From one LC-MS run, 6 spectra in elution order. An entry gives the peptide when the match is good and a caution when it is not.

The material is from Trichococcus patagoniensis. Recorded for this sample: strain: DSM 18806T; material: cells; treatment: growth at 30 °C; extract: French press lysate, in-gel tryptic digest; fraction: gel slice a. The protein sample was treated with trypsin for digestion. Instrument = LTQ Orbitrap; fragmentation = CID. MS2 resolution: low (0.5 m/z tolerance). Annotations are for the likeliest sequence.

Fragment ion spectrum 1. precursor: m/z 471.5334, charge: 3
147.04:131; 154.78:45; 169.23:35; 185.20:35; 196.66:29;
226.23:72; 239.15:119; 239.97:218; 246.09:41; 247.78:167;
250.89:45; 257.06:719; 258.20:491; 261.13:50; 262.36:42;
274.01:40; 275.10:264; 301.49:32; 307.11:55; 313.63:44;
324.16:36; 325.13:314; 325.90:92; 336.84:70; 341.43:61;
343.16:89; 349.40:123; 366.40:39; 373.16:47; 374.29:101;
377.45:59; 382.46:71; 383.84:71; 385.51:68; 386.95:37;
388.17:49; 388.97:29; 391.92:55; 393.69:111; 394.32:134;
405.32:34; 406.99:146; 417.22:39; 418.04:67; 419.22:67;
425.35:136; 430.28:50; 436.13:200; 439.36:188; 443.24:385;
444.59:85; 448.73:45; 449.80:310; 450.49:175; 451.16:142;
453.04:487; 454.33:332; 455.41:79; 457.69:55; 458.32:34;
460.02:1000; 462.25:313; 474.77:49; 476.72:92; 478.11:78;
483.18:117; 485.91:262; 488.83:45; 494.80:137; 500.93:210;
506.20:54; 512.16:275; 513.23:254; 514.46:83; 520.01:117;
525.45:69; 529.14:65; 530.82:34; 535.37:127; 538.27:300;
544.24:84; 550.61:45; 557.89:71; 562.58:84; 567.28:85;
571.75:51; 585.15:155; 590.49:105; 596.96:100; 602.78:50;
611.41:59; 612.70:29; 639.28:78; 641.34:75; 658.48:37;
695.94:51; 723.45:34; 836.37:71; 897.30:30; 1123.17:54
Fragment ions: nothing assigned
Candidate sequences: unassigned
Neutral mass: 1411.578 Da

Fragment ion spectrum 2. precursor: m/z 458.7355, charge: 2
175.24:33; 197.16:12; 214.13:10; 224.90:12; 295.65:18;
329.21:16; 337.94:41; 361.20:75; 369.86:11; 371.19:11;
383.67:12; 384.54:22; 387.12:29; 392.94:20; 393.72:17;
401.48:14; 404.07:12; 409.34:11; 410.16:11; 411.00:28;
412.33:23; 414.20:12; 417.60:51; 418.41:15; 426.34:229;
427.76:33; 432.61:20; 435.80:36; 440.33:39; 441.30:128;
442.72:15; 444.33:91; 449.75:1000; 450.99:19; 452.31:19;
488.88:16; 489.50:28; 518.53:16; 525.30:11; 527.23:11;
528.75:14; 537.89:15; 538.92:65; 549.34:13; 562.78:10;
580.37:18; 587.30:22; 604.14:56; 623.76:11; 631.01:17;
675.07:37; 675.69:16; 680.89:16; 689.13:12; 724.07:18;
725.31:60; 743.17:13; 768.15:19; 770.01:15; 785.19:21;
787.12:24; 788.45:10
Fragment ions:
175.24	y1
361.20	y2
411.00	b4-NH3
449.75	parent-H2O²⁺
587.30	y4-NH3
604.14	y4
725.31	b6-NH3
Candidate sequences: {"QLADQWR": "90%"}
Modifications: none | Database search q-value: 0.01 | Protein match: Alanine--tRNA ligase (alaS, A0A2T5IR94) | Neutral mass: 915.456 Da

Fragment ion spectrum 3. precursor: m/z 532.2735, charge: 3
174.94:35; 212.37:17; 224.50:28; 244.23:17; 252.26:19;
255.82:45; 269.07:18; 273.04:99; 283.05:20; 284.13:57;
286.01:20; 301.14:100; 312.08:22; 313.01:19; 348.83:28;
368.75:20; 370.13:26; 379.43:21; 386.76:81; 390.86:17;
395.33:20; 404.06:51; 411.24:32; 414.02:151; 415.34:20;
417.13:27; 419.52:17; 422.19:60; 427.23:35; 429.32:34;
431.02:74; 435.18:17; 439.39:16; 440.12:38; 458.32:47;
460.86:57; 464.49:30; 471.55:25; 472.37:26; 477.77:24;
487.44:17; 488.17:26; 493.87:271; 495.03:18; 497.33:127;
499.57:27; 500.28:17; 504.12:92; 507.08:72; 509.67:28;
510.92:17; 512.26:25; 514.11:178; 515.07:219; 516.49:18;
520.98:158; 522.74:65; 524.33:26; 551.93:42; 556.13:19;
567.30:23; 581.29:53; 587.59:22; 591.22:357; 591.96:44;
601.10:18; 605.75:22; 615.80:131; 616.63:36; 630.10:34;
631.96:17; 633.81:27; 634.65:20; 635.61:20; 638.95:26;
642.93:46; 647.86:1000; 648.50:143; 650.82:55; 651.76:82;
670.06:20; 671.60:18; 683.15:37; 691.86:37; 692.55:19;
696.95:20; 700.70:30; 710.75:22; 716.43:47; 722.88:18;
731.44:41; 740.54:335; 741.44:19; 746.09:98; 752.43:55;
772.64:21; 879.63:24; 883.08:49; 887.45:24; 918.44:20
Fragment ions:
273.04	a2
301.14	b2
414.02	b3
591.22	y11²⁺
647.86	y12²⁺
651.76	b12²⁺
740.54	y13²⁺
752.43	y7
Candidate sequences: {"NWIGRSEGSNVTFK": "90%"}
Modifications: none | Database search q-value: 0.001 | Protein match: Leucine--tRNA ligase (leuS, A0A2T5IKM5) | Neutral mass: 1593.799 Da

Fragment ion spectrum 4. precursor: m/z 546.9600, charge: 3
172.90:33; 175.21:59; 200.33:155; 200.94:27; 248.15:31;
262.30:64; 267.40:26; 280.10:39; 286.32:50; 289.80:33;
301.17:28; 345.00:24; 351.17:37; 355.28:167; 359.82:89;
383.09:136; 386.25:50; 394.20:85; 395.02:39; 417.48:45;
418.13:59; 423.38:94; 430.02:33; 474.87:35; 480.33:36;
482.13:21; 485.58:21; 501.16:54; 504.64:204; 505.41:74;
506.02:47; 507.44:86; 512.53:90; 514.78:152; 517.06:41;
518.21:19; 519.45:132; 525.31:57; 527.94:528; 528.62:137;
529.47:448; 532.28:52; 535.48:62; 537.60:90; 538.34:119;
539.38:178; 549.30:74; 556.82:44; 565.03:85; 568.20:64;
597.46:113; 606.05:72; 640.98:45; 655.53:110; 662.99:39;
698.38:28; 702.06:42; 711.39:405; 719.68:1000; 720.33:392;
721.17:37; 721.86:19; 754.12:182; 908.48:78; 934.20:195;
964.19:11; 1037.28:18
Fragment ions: nothing assigned
Candidate sequences: no confident match
Neutral mass: 1637.858 Da

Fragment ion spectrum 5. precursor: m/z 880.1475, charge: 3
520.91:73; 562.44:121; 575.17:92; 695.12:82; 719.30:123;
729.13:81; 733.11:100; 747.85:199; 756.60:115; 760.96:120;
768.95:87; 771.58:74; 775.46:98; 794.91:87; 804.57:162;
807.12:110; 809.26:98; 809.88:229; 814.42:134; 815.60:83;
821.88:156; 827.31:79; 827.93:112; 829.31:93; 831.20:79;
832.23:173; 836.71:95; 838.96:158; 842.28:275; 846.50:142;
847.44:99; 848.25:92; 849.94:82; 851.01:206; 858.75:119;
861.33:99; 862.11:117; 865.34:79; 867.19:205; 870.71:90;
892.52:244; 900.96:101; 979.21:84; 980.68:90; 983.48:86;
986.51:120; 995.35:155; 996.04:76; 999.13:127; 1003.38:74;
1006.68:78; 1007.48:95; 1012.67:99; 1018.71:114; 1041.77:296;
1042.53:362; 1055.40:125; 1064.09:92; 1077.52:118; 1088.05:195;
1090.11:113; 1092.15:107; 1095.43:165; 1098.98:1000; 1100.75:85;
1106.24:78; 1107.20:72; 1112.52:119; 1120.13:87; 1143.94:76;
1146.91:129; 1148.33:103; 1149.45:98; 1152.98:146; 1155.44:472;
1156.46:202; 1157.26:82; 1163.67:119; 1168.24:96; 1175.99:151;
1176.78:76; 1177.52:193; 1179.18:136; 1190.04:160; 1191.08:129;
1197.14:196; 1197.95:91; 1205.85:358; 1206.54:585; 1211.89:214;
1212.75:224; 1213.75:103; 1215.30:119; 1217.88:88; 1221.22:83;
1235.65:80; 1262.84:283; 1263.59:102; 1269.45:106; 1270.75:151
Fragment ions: nothing assigned
Candidate sequences: no peptide assigned
Neutral mass: 2637.421 Da

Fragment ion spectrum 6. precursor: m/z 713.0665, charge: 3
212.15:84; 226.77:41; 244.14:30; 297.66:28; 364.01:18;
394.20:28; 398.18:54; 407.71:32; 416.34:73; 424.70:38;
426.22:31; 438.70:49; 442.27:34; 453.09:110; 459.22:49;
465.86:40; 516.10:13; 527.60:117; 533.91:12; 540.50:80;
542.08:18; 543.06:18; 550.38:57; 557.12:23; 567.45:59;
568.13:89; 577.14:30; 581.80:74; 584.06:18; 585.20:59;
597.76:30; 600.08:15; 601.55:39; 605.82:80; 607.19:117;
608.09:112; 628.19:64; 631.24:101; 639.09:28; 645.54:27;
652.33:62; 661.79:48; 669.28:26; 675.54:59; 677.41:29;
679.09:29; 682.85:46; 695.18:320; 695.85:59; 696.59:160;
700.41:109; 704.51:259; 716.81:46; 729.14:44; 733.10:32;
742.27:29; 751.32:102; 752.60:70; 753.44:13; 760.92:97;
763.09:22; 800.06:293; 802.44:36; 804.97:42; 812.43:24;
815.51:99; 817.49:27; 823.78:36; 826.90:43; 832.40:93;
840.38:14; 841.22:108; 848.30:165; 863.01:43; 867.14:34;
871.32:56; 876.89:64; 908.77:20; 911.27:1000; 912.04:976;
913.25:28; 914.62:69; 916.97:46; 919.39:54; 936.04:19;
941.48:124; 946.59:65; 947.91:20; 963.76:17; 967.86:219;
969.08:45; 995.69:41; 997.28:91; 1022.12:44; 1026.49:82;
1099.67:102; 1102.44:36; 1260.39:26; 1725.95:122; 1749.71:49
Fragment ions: nothing assigned
Candidate sequences: no reliable match
Neutral mass: 2136.178 Da